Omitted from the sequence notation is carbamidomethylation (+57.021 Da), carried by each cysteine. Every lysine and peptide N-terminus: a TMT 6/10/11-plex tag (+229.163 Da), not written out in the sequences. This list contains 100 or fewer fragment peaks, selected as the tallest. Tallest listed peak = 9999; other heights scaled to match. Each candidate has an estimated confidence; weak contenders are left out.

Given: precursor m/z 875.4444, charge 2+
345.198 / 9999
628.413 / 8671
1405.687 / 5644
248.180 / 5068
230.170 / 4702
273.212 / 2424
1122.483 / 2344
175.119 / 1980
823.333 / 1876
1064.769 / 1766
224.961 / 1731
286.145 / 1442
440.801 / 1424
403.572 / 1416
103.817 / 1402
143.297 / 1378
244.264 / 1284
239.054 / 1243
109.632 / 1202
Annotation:
* 175.119 = y1 +R
* 628.413 = y6
* 345.198 = b1 +N[Deamidated]
* 823.333 = b5
* 1122.483 = b8 +IAD
* 1405.687 = b11 +LGL
* 230.170 = intact tag
Peptide: N[Deamidated]GTCCIADLGLAVR
Chance of being right: 0.85
Mods: deamidation on N1 | Formula: C69[13C]4H125N20[15N]O24S2 | Theoretical neutral mass: 1748.8752 Da | Precursor error: -0.6 ppm | Intensity explained: 62% | Backbone bonds with an ion: 5 of 13 | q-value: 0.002 | Source protein: TGF-beta receptor type-1 (TGFBR1, P36897) | Location: 344-357 | Species: Homo sapiens | Measured neutral mass: 1748.874 Da | Order not fixed by the main ion series: G2-C5, I6-D8, L9-L11, A12-V13

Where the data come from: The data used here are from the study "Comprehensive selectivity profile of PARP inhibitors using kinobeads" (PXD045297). In terms of species, the sample is from Homo sapiens. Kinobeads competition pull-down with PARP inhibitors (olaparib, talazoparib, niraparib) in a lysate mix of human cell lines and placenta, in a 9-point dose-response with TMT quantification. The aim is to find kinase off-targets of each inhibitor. The sample: material: lysate mix of HEK293, K-562, HepG2 cells and placenta; method: kinobeads pull-down, TMT labelled. The sample was digested using trypsin.